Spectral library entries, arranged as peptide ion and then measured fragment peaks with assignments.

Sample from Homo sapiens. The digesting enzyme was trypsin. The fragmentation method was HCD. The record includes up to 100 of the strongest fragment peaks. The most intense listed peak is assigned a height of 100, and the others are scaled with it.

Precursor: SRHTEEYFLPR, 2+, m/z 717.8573
110.071 (47) imm H
115.085 (6)
120.080 (26) imm F
127.149 (7)
129.102 (15)
133.043 (6)
133.127 (15)
136.075 (23) imm Y
137.116 (6)
147.076 (6)
148.516 (6)
156.262 (7)
159.091 (8)
175.118 (38) y1
184.657 (7)
185.092 (9)
201.124 (8)
204.112 (6)
209.103 (7)
215.837 (6)
217.080 (9)
220.060 (6)
227.113 (66) b2-NH3
239.113 (8) internal HT
244.140 (48) b2
255.144 (86) y2-NH3
272.170 (29) y2
297.710 (7)
364.169 (9) b3-NH3
385.255 (10) y3
452.703 (13)
525.733 (11) b8++
539.017 (9)
596.291 (38) y9++
604.792 (9)
605.293 (10)
611.283 (15) b5
626.308 (32)
627.795 (7)
630.842 (8)
633.337 (9)
660.341 (25)
669.322 (10)
681.363 (12)
687.341 (8)
692.341 (9)
695.387 (49) y5
695.849 (33)
696.362 (38)
696.843 (10)
700.342 (32)
703.358 (10)
708.850 (34) parent-H2O++
709.342 (100) parent-NH3++
712.325 (8)
721.364 (8)
740.329 (31) b6
824.423 (31) y6
835.763 (8)
892.020 (10)
953.470 (14) y7
1021.558 (21)
1022.033 (10)
1050.459 (27) b8
1054.520 (44) y8
1080.829 (7)
1135.544 (32) a9
1138.172 (8)
1163.549 (60) b9
1191.579 (73) y9
1192.566 (54)
Certainty: 0.99

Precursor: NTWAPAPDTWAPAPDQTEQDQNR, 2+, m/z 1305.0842
130.065 (2)
138.054 (7)
159.091 (48) imm W
168.065 (2)
169.096 (5) internal AP
175.118 (6) y1
188.102 (4) a2
204.086 (5)
213.086 (2) internal PD
216.097 (13) b2
258.123 (5) internal WA
288.134 (4) internal TW
289.162 (4) y2
314.133 (5) internal PDT
356.156 (4)
357.153 (2)
366.136 (2)
374.181 (6) a3
381.173 (9) internal PAPD
384.163 (9) b3-H2O
402.175 (29) b3
417.218 (17) y3
426.211 (5) internal WAPA
429.186 (7)
455.201 (12) b4-H2O
456.191 (5) b4-NH3
464.215 (3)
473.211 (28) b4
482.217 (5)
499.230 (5)
500.213 (2) internal PDTW
532.244 (5) y4
543.257 (2)
552.255 (2) b5-H2O
553.242 (6) b5-NH3
570.264 (4) b5
571.249 (10) internal PDTWA
623.288 (5) b6-H2O
624.277 (6) b6-NH3
640.304 (4)
641.300 (9) b6
650.290 (3)
660.303 (8) y5
668.302 (8) internal PAPDTW
695.313 (2)
696.327 (2)
711.339 (3)
721.326 (9) b7-NH3
739.336 (26)
789.346 (4) y6
810.368 (4)
890.387 (4) y7
907.426 (7)
954.425 (2) b9
972.436 (4)
984.928 (10) y17++
985.432 (16) y17++ iso1
1001.417 (2) y8-NH3
1018.449 (12) y8
1026.421 (1)
1059.965 (5) y19-H2O++
1068.979 (46) y19++
1104.499 (12) y20++
1104.997 (21) y20++ iso1
1105.731 (2)
1122.489 (2) b10-H2O
1123.495 (5)
1124.484 (2)
1140.515 (7) b10
1141.488 (5)
1167.525 (2)
1193.525 (5) b11-H2O
1194.525 (9) b11-NH3
1196.512 (2)
1197.525 (5) y21++
1199.102 (2)
1211.537 (11) b11
1212.519 (5) y10-H2O
1230.529 (36) y10
1301.549 (6) y11
1306.693 (9)
1379.612 (2) b13
1380.635 (4)
1381.580 (5) y12-NH3
1398.618 (100) y12
1469.286 (2)
1469.650 (34) y13
1472.637 (1)
1655.728 (8) y14
1657.714 (4)
1756.773 (8) y15
1758.754 (2)
1968.875 (22) y17
1970.846 (14)
1971.825 (6)
2039.880 (2) y18
2040.857 (4)
2136.953 (18) y19
2139.903 (6)
2208.981 (2)
Certainty: 0.99